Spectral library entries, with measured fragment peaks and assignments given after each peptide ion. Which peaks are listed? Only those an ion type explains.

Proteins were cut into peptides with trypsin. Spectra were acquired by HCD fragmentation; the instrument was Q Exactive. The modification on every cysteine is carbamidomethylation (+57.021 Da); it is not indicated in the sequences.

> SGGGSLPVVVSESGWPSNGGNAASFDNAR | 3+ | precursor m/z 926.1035
• m/z 197.129 intensité 17 (internal-PV)
• m/z 217.083 intensité 18 (internal-SE)
• m/z 259.106 intensité 6 (b4)
• m/z 296.198 intensité 19 (internal-PVV)
• m/z 328.126 intensité 12 (b5-H2O)
• m/z 360.200 intensité 27 (y3)
• m/z 395.267 intensité 11 (internal-PVVV)
• m/z 431.226 intensité 10 (a6)
• m/z 441.211 intensité 27 (b6-H2O)
• m/z 459.221 intensité 13 (b6)
• m/z 475.226 intensité 12 (y4)
• m/z 527.223 intensité 6 (internal-PSNGGN)
• m/z 622.296 intensité 17 (y5)
• m/z 637.334 intensité 6 (b8-H2O)
• m/z 680.805 intensité 13 (y14-NH3²⁺)
• m/z 689.312 intensité 51 (y14²⁺)
• m/z 709.328 intensité 47 (y6)
• m/z 736.401 intensité 10 (b9-H2O)
• m/z 754.411 intensité 12 (b9)
• m/z 780.366 intensité 41 (y7)
• m/z 835.467 intensité 6 (b10-H2O)
• m/z 851.406 intensité 24 (y8)
• m/z 965.441 intensité 11 (y9)
• m/z 1022.470 intensité 12 (y10)
• m/z 1079.488 intensité 27 (y11)
• m/z 1193.535 intensité 18 (y12)
• m/z 1263.541 intensité 6 (y13-NH3)
• m/z 1280.565 intensité 19 (y13)
• m/z 1360.594 intensité 20 (y14-NH3)
• m/z 1377.619 intensité 100 (y14)
Confidence: 0.99

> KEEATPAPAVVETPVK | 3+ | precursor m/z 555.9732
• m/z 129.103 intensité 29 (y1-H2O)
• m/z 130.087 intensité 11 (y1-NH3)
• m/z 141.103 intensité 30 (internal-PA-CO)
• m/z 147.113 intensité 24 (y1)
• m/z 169.098 intensité 53 (internal-PA)
• m/z 171.150 intensité 8 (internal-VV-CO)
• m/z 185.093 intensité 7 (b3-H2O²⁺)
• m/z 199.145 intensité 9 (internal-VV)
• m/z 201.124 intensité 11 (internal-VE-CO)
• m/z 229.119 intensité 10 (internal-VE)
• m/z 240.136 intensité 8 (b2-H2O)
• m/z 258.146 intensité 8 (b2)
• m/z 268.167 intensité 26 (internal-PAV)
• m/z 319.662 intensité 9 (b6-H2O²⁺)
• m/z 328.667 intensité 6 (b6²⁺)
• m/z 341.183 intensité 8 (internal-ATPA)
• m/z 343.235 intensité 59 (y3)
• m/z 444.284 intensité 39 (y4)
• m/z 458.228 intensité 8 (b4)
• m/z 470.281 intensité 50 (y9²⁺)
• m/z 541.264 intensité 47 (b5-H2O)
• m/z 559.274 intensité 67 (b5)
• m/z 573.326 intensité 38 (y5)
• m/z 597.326 intensité 8 (internal-PAVVET)
• m/z 654.385 intensité 7 (y6-H2O)
• m/z 672.394 intensité 75 (y6)
• m/z 699.368 intensité 10 (a7)
• m/z 709.354 intensité 27 (b7-H2O)
• m/z 727.364 intensité 100 (b7)
• m/z 771.463 intensité 83 (y7)
• m/z 842.500 intensité 51 (y8)
• m/z 895.455 intensité 24 (b9)
• m/z 939.554 intensité 51 (y9)
• m/z 994.519 intensité 8 (b10)
Confidence: 0.99

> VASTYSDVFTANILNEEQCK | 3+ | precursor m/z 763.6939
• m/z 171.114 intensité 26 (b2)
• m/z 287.136 intensité 10 (internal-TAN)
• m/z 307.144 intensité 34 (y2)
• m/z 341.184 intensité 9 (b4-H2O)
• m/z 417.191 intensité 14 (y3-H2O)
• m/z 418.179 intensité 19 (y3-NH3)
• m/z 435.202 intensité 16 (y3)
• m/z 546.234 intensité 10 (y4-H2O)
• m/z 564.244 intensité 22 (y4)
• m/z 693.283 intensité 28 (y5)
• m/z 724.318 intensité 11 (b7)
• m/z 790.313 intensité 20 (y6-NH3)
• m/z 805.380 intensité 17 (b8-H2O)
• m/z 807.331 intensité 78 (y6)
• m/z 823.384 intensité 14 (b8)
• m/z 903.393 intensité 11 (y7-NH3)
• m/z 920.415 intensité 100 (y7)
• m/z 952.447 intensité 10 (b9-H2O)
• m/z 1033.504 intensité 22 (y8)
• m/z 1147.547 intensité 22 (y9)
• m/z 1218.590 intensité 13 (y10)
Confidence: 0.99

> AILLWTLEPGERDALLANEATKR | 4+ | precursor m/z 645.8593
• m/z 185.129 intensité 43 (b2)
• m/z 187.145 intensité 16 (internal-TL-CO)
• m/z 199.181 intensité 15 (internal-IL-CO)
• m/z 215.140 intensité 12 (internal-TL)
• m/z 227.176 intensité 8 (internal-IL)
• m/z 243.135 intensité 4 (internal-LE)
• m/z 260.140 intensité 4 (internal-WT-CO)
• m/z 270.124 intensité 6 (internal-WT-H2O)
• m/z 288.134 intensité 8 (internal-WT)
• m/z 298.214 intensité 45 (b3)
• m/z 300.171 intensité 8 (internal-LW)
• m/z 344.183 intensité 4 (internal-TLE)
• m/z 383.208 intensité 8 (internal-LWT-H2O)
• m/z 401.217 intensité 5 (internal-LWT)
• m/z 411.299 intensité 7 (b4)
• m/z 451.758 intensité 4 (y8²⁺)
• m/z 475.300 intensité 12 (y4)
• m/z 547.631 intensité 9 (y15³⁺)
• m/z 547.965 intensité 10 (y15³⁺ iso1)
• m/z 604.344 intensité 7 (y5)
• m/z 628.340 intensité 10 (y17³⁺)
• m/z 662.022 intensité 5 (y18³⁺)
• m/z 718.384 intensité 23 (y6)
• m/z 724.049 intensité 6 (y19³⁺)
• m/z 789.424 intensité 18 (y7)
• m/z 812.431 intensité 10 (y15-NH3²⁺)
• m/z 820.943 intensité 100 (y15²⁺)
• m/z 876.465 intensité 7 (y16-H2O²⁺)
• m/z 876.954 intensité 6 (y16-NH3²⁺)
• m/z 885.465 intensité 26 (y16²⁺)
• m/z 902.506 intensité 9 (y8)
• m/z 942.006 intensité 33 (y17²⁺)
• m/z 992.531 intensité 40 (y18²⁺)
• m/z 1085.567 intensité 10 (y19²⁺)
Confidence: 0.99